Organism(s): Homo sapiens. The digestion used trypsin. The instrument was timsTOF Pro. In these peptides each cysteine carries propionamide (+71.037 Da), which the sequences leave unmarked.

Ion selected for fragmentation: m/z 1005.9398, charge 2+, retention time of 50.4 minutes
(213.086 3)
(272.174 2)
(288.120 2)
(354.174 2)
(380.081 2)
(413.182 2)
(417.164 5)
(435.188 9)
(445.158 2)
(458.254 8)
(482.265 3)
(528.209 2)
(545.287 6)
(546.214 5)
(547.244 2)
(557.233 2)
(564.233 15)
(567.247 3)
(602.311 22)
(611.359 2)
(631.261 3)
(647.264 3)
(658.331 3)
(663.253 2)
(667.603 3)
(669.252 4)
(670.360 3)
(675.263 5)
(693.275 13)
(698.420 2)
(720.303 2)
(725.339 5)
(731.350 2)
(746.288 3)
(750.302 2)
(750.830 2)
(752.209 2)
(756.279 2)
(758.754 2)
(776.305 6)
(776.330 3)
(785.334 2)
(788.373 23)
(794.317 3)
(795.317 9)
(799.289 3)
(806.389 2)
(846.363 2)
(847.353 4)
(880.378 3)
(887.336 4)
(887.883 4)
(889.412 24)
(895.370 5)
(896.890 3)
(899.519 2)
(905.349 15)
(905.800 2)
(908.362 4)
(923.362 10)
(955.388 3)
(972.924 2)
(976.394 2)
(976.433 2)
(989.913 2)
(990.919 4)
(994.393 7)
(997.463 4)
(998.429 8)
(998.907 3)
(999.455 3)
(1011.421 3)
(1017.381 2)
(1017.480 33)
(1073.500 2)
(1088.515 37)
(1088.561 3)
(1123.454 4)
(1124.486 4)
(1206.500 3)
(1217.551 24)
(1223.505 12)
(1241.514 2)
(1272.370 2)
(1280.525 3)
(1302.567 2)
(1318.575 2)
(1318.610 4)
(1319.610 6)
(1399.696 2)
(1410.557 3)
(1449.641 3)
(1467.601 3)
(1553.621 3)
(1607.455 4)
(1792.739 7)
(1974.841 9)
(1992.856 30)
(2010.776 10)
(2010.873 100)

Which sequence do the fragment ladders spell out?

The precursor at m/z 1005.9398 with charge 2+ has a neutral mass of 2009.865 Da.

Beginning at water plus a proton (19.018), read the y ions from the C-terminus:
y2 272.174: +253.156 = possibly P + R (order not shown)
y3 458.254: +186.080 = W
y4 545.287: +87.033 = S
y5 602.311: +57.024 = G
y6 731.350: +129.039 = E
y7 788.373: +57.023 = G
y8 889.412: +101.039 = T
y9 1017.480: +128.068 = Q
y10 1088.515: +71.035 = A
y11 1217.551: +129.036 = E
y12 1318.610: +101.059 = T
Between the last y ion and the whole peptide (MH+): 692.26 = a gap that this step does not resolve

With a proton (1.007) as the starting point, the b ladder from the N-terminus reads:
b 435.188: +434.181 = a gap that this step does not resolve
b 564.233: +129.045 = E
b 693.275: +129.042 = E
b 794.317: +101.042 = T
b 923.362: +129.045 = E
b 994.393: +71.031 = A
b 1223.505: +229.112 = possibly Q + T (order not shown)
b 1280.525: +57.020 = G
b 1553.621: +273.096 = possibly C(+71.04) + V, or S + W (order not shown)
MH+ minus water minus the last b ion: 439.24 = a gap that this step does not resolve

Putting the steps together: {434.181}EETEAQTGEGSW{253.156}. This is not a full sequence.

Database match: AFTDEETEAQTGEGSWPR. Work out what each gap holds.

Gap 434.181 -> AFTD (434.180)
Gap 253.156 -> PR (253.154)
Whole peptide: calculated 2009.860 Da, measured 2009.865.

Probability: 99%
Peak labels: 272.17 is y2+, 458.25 is y3+, 545.29 is y4+, 602.31 is y5+, 731.35 is y6+, 788.37 is y7+, 889.41 is y8+, 1017.48 is y9+, 1088.52 is y10+, 1217.55 is y11+, 1318.61 is y12+, 846.36 is y15++, 1792.74 is y16+, 896.89 is y16++, 435.19 is b4+, 564.23 is b5+, 693.28 is b6+, 794.32 is b7+, 923.36 is b8+, 994.39 is b9+, 1223.51 is b11+, 1280.53 is b12+, 1553.62 is b15+, 999.46 is y9-H2O+, 887.88 is y16-H2O++, 546.21 is b5-H2O+, 675.26 is b6-H2O+, 776.31 is b7-H2O+, 905.35 is b8-H2O+, 976.39 is b9-H2O+, 1206.50 is b11-NH3+, 895.37 is a8+, 2010.87 is precursor+, 288.12 is internal-TGE